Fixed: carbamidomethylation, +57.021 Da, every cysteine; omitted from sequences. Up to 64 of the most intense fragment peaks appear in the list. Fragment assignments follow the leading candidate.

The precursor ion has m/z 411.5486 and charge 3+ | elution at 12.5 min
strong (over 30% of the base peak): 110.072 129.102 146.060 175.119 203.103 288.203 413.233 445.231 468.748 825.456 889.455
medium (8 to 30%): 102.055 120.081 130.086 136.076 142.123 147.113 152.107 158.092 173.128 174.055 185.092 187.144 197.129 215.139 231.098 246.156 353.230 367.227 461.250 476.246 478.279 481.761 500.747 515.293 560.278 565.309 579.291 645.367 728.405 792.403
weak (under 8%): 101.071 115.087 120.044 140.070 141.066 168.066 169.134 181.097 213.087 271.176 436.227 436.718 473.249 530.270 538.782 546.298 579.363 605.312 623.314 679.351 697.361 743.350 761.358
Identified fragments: y1 at 147.11; y4 at 546.30; y5 at 645.37; y6 at 792.40; y7 at 889.46; y7^2+ at 445.23; y9^2+ at 560.28; b2 at 215.14; y1-H2O at 129.10; y1-NH3 at 130.09; y6-CH4SO at 728.41; y7-CH4SO at 825.46; y7-CH4SO^2+ at 413.23; y7-H2O^2+ at 436.23; y7-NH3^2+ at 436.72; y8-H2O^2+ at 500.75; b2-H2O at 197.13; a2 at 187.14; internal PM(ox)VRNE at 743.35; imm(E) at 102.06
Peptide: LTEPM(ox)VRNEK 0.99
Error: +0.7 ppm
Intensity explained: 45%
Bond coverage: 7 of 9
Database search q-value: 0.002
Observed mass: 1231.624 Da
Order not shown by the fragments: R7-E9

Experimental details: The sample analysed here came from Homo sapiens. Conditions of this sample: material: right atrium biopsy; clinical group: mitral valve regurgitation; fraction: 10. Cleaved with trypsin. Run on Q Exactive, fragmented with HCD.